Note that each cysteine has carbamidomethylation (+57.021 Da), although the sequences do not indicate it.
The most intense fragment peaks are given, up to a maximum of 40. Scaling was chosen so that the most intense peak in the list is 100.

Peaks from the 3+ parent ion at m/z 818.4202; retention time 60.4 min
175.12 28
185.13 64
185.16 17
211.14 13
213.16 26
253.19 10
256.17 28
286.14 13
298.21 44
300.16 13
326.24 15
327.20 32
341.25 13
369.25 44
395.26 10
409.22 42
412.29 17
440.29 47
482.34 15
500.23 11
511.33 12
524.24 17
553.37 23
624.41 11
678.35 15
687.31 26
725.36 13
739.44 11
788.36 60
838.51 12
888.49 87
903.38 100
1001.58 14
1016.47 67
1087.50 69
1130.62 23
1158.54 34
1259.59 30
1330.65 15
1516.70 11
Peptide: ALLAALADVVDAATAALDTYDYAR
How sure: 99%
Molecular formula: C109H173N27O37 | Monoisotopic mass: 2452.2486 Da | Precursor mass error: -4.0 ppm | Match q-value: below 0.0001 | From protein: Valine--tRNA ligase (valS, Q0RP11) | Position in protein: 717-740 | Taxon: Frankia alni | Observed mass: 2452.239 Da | Residues whose order the peaks leave open: A1-L2, D11-A13, Y22-A23
Fragment annotation: y1 at 175.12, y3 at 409.22, y4 at 524.24, y5 at 687.31, y6 at 788.36, y7 at 903.38, y8 at 1016.47, y9 at 1087.50, y10 at 1158.54, y11 at 1259.59, y14 at 1516.70, b2 at 185.13, b3 at 298.21, b4 at 369.25, b5 at 440.29, b6 at 553.37, b7 at 624.41, b8 at 739.44, b9 at 838.51, a4 at 341.25, a5 at 412.29, int. LAA at 256.17, int. ADV at 286.14, int. LAD at 300.16, int. AALA at 327.20
Looks chimeric with: LVLVGVPDPTMTVELPLAEVFGR (3+), giving b2 at 213.16, b3 at 326.24, b5 at 482.34, y6 at 678.35, y8 at 888.49, y9 at 1001.58, y10 at 1130.62

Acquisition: The sample was taken from Frankia alni ACN14a. The sample was digested using trypsin. Spectra from Q Exactive.